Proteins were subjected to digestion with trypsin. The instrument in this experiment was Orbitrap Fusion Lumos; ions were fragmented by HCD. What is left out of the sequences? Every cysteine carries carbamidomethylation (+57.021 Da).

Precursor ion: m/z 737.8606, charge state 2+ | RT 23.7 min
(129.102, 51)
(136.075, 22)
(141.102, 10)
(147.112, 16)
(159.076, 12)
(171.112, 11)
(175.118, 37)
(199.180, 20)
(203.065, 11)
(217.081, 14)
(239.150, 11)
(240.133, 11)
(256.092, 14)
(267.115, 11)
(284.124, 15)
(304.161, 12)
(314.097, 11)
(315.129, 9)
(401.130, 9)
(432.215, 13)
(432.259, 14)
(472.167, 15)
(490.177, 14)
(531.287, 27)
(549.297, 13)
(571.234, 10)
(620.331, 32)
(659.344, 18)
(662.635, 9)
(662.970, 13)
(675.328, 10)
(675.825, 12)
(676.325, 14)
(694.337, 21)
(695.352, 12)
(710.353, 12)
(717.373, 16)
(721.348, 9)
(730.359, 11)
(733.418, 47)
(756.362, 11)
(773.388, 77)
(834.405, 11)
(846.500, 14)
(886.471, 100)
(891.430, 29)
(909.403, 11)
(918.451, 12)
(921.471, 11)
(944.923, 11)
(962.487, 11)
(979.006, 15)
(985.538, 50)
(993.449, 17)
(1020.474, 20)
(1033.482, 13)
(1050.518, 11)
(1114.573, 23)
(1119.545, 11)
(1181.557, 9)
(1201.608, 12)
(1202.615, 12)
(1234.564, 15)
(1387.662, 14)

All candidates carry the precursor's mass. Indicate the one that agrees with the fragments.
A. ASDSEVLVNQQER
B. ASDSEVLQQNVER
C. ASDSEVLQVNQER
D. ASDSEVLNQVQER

Best fit: D
Matches among the b and y ions: 10 for A, 9 for B, 10 for C and 12 for D.

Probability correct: 99%
Peak identities: b_2 (159.076); y_1 (175.118); b_3-H2O (256.092); y_2 (304.161); y_3 (432.215); b_5-H2O (472.167); b_5 (490.177); y_4 (531.287); b_6-H2O (571.234); y_5 (659.344); y_6-NH3 (756.362); y_6 (773.388); y_7 (886.471); y_8 (985.538); y_9 (1114.573); y_10 (1201.608); y_10 iso1 (1202.615)